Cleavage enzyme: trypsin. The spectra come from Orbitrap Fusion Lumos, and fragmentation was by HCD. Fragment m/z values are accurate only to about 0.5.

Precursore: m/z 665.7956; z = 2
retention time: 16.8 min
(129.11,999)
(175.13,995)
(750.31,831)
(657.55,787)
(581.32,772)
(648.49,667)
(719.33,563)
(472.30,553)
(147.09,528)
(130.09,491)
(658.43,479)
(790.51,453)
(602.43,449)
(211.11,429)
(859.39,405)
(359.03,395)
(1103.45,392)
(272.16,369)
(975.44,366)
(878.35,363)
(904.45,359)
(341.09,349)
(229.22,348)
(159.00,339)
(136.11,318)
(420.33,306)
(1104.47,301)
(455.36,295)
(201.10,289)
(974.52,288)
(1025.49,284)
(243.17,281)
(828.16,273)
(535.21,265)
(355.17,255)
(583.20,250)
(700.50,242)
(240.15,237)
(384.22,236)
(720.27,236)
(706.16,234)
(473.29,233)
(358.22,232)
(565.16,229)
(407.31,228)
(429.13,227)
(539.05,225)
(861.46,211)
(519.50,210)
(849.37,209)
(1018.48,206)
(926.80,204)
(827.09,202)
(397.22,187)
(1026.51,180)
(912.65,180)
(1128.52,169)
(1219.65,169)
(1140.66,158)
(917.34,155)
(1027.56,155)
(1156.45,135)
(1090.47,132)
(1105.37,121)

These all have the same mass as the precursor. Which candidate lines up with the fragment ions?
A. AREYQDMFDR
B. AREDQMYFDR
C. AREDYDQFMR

C

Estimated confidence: near certain
Identified fragments: 136.11 immonium Y, 175.13 y1, 211.11 b2-NH3, 472.30 b4, 473.29 b4 iso1, 581.32 y4, 750.31 b6, 859.39 y6, 878.35 b7, 974.52 y7, 1025.49 b8, 1026.51 b8 iso1, 1103.45 y8, 1104.47 y8 iso1, 1128.52 a9, 1156.45 b9